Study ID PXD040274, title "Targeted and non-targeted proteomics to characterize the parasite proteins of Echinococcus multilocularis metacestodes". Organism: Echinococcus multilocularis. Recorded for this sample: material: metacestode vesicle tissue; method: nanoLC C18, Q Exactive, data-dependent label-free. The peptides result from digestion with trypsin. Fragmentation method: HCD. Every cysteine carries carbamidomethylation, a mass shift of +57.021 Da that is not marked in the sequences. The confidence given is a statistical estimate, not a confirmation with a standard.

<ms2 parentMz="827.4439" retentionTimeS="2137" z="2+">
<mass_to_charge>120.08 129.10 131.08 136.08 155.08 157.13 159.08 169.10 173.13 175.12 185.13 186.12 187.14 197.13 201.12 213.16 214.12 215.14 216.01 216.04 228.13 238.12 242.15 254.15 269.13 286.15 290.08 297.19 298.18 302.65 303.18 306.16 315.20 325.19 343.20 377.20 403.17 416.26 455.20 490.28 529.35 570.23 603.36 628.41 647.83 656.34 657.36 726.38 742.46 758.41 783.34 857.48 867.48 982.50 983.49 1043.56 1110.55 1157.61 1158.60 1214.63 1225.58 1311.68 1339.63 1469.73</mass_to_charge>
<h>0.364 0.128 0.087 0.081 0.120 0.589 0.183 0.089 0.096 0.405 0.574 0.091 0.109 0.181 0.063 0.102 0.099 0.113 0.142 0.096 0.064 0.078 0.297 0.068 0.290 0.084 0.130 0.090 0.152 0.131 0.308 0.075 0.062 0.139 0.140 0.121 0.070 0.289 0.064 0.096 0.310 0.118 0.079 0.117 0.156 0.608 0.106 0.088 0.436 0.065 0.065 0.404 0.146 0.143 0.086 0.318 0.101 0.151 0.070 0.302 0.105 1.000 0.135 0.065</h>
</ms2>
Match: ALGTPGNWDNVIIQR
Match confidence: fairly high, 90%
Could also be: none
Modified residues: none
Elemental formula: C73H116N22O22
Calculated mass: 1652.8635 Da
Error: +5.9 ppm
Matched intensity: 68%
Cleavages seen: 13 of 14
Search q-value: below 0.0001
Source protein: Aspartate aminotransferase (EmuJ_000778900, A0A068Y5Z4)
Residues: 367-381
Taxon: Echinococcus multilocularis
Measured neutral mass: 1652.873 Da
Stretches of unproven order: A1-L2
What each peak is: 175.12 [y1]; 303.18 [y2]; 416.26 [y3]; 529.35 [y4]; 628.41 [y5]; 742.46 [y6]; 857.48 [y7]; 1043.56 [y8]; 1157.61 [y9]; 1214.63 [y10]; 1311.68 [y11]; 656.34 [y11 2+]; 185.13 [b2]; 242.15 [b3]; 343.20 [b4]; 286.15 [y2-NH3]; 647.83 [y11-NH3 2+]; 726.38 [y13-H2O 2+]; 325.19 [b4-H2O]; 157.13 [a2]; 315.20 [a4]; 131.08 [int GT-CO]; 155.08 [int PG]; 159.08 [int GT]; 186.12 [int NV-CO]; 213.16 [int VI]; 214.12 [int NV]; 269.13 [int PGN]; 455.20 [int PGNW]; 570.23 [int PGNWD]